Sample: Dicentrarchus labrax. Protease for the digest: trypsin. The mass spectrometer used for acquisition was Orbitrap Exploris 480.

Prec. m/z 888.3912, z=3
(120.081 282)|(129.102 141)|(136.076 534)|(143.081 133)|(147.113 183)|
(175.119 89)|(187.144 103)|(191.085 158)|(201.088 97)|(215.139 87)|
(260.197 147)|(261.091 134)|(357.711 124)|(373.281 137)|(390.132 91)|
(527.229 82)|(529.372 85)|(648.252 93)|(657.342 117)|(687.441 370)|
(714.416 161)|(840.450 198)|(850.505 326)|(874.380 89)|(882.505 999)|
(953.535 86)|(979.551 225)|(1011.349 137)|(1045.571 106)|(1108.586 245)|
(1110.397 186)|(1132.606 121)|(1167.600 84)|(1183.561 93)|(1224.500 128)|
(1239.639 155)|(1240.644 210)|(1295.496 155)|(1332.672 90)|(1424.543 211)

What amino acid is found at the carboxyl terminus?
Lysine (K)

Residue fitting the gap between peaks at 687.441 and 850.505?
A difference of 163.064 is observed; it matches tyrosine (Y), residue mass 163.063.

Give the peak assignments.
147.11 y(1), 260.20 y(2), 373.28 y(3), 187.14 y(3)++, 529.37 y(5), 687.44 y(7), 850.51 y(8), 979.55 y(9), 1108.59 y(10), 1239.64 y(11), 1011.35 b(8), 1295.50 b(11), 648.25 b(11)++, 1424.54 b(12), 129.10 y(1)-H2O, 191.09 a(2), 201.09 AE internal, 261.09 EM internal, 390.13 EME internal, 120.08 imm F, 136.08 imm Y, 1240.64 y(11) M+1

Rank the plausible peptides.
SMYDDHFDVNAEMEEYGTGVILK
Assignment confidence: 99%
Looks chimeric with: MGVGLGAAPGPGM[Oxidation]AFAESYPAPIETVR (3+), giving 175.12 y(1), 657.34 b(8), 714.42 y(6), 882.51 y(8), 1045.57 y(9), 1132.61 y(10), 1183.56 b(14), 1332.67 y(12)